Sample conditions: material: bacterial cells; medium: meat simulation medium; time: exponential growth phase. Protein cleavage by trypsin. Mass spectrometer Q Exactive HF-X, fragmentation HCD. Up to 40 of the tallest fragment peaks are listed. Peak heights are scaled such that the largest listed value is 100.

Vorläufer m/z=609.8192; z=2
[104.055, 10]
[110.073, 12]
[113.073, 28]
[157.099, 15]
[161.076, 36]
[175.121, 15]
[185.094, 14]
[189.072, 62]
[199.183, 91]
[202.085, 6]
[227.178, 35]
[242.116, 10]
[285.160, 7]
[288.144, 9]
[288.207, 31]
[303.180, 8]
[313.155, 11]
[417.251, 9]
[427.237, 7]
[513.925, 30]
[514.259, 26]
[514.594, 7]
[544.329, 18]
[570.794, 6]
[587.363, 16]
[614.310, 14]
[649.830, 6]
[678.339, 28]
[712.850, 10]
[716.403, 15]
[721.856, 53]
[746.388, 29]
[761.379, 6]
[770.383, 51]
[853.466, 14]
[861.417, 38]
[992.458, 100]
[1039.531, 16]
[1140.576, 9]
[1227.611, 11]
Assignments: 175.121: y1 +R, 303.180: y3 +GA, 544.329: y5 +LQ, 746.388: y7 +SD, 861.417: y8 +D, 992.458: y9 +M, 227.178: b2 +LI, 770.383: b7-H2O, 199.183: a2, 104.055: immonium M
Candidate sequences:
  LIMDSDLQGAR | secure, 99%
Theoretical neutral mass: 1217.6074 Da
Error: +13.5 ppm
Intensity explained: 43%
Backbone bonds with an ion: 6 of 10
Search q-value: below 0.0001
Measured neutral mass: 1217.624 Da
Looks chimeric with: GMVPSGASTGEHEAVELR, charge 3, m/z 609.64; its peaks: 189.072: b2, 288.144: b3, 288.207: y2, 417.251: y3, 716.403: y6, 853.466: y7, 1039.531: y9, 1140.576: y10, 1227.611: y11